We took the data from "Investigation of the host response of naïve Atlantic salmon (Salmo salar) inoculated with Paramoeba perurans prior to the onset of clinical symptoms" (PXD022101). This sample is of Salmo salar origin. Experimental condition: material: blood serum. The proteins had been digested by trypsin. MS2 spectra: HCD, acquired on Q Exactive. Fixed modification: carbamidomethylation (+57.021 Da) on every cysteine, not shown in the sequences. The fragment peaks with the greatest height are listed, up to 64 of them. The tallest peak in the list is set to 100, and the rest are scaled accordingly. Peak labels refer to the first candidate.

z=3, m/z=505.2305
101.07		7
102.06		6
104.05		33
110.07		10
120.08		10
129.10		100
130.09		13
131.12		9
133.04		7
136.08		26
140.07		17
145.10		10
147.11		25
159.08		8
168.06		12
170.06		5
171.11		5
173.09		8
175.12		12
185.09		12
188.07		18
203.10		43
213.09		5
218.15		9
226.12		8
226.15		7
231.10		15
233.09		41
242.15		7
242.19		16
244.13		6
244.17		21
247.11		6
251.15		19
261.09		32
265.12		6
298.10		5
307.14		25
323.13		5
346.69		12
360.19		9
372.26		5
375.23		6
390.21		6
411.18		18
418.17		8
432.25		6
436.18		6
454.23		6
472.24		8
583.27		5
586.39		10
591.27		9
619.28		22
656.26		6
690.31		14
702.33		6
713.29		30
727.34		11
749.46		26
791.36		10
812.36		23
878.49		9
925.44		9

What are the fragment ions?
imm E 102.06, y1-H2O 129.10, y1-NH3 130.09, imm C(cam) 133.04, imm Y 136.08, y1 147.11, a2 203.10, b2-H2O 213.09, b2 231.10, y2 307.14, y3-H2O 418.17, y3 436.18, int. DDKI 472.24, y5 656.26, b6 702.33, y6 713.29, y7 812.36, y8 925.44

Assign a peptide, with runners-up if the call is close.
TEDDKIVGGYECK
Chance of being right: 99%

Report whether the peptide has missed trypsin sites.
The count is 1, after K5.